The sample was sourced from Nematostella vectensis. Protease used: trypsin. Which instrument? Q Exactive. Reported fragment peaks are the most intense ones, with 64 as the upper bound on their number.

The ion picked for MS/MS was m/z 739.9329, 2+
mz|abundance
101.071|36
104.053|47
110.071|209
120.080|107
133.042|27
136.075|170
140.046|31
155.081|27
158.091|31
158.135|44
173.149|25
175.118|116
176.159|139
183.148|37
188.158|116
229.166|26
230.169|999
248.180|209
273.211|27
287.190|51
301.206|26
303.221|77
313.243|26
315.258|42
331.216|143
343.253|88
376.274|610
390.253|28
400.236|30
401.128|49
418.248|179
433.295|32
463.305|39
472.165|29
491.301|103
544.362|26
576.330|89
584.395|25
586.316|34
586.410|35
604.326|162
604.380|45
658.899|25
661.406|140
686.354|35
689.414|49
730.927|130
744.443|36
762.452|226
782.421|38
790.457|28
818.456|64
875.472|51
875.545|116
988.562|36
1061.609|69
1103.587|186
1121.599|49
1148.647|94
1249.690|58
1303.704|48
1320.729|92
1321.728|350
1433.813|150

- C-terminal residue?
  K, lysine.

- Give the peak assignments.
  whole tag = 230.169; y1 = 376.274; y5 = 762.452; b8 = 1103.587; b2 = 418.248; b3 = 604.326; b1 = 331.216; y4 = 661.406; p-H2O^2 = 730.927; y2 = 491.301; y8 = 1148.647; a3 = 576.330; a1 = 303.221; y7 = 1061.609; b5 = 818.456; b6 = 875.472; y3 = 604.380; y5-H2O = 744.443; b7 = 988.562; b3-H2O = 586.316; b2-H2O = 400.236; a2 = 390.253; a5 = 790.457

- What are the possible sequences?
  [+229.1629]-TSWLTGLDK[+229.1629]
Match confidence: confident
Other candidates: none